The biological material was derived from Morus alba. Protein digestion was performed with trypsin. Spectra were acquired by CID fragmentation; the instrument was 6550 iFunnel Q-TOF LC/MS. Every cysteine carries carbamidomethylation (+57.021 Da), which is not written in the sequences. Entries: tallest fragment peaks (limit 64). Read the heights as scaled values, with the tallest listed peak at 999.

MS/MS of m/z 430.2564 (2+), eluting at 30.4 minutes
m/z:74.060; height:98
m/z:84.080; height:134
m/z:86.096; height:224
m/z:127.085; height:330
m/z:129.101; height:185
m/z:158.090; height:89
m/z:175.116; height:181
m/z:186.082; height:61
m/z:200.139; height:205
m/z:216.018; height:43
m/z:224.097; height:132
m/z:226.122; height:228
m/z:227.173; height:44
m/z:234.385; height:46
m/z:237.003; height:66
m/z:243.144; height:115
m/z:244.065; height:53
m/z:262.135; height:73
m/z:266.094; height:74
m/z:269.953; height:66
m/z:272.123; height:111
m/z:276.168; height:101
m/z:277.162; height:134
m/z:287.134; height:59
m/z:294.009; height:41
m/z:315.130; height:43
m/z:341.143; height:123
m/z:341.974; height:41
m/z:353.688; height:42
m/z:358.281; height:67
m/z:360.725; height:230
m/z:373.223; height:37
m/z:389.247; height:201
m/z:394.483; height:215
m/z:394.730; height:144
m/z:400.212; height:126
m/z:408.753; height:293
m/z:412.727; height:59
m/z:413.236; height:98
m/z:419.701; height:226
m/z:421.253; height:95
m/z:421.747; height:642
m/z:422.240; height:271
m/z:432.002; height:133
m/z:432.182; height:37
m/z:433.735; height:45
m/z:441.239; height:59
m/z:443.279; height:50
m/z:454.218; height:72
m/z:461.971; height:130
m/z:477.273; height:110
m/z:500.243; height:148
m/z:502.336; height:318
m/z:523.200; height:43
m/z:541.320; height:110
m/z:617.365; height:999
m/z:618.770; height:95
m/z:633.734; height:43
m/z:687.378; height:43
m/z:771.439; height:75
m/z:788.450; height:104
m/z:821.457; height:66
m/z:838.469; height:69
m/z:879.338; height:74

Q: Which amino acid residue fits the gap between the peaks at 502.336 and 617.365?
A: They sit 115.029 apart, and that matches aspartate (D) (residue mass 115.027).

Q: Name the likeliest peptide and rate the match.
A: AK(carb)DLLTR (prob. 85%) or other (prob. 15%)

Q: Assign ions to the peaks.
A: [(74.060, "imm T"), (86.096, "imm L/I"), (158.090, "y1-NH3"), (175.116, "y1"), (226.122, "b2-NH3"), (227.173, "int. LL"), (243.144, "b2"), (276.168, "y2"), (287.134, "int. K(carb)D"), (341.143, "b3-NH3"), (389.247, "y3"), (394.730, "y6 2+"), (421.253, "precursor-H2O 2+"), (421.747, "precursor-NH3 2+"), (454.218, "b4-NH3"), (502.336, "y4"), (617.365, "y5"), (771.439, "y6-NH3"), (788.450, "y6")]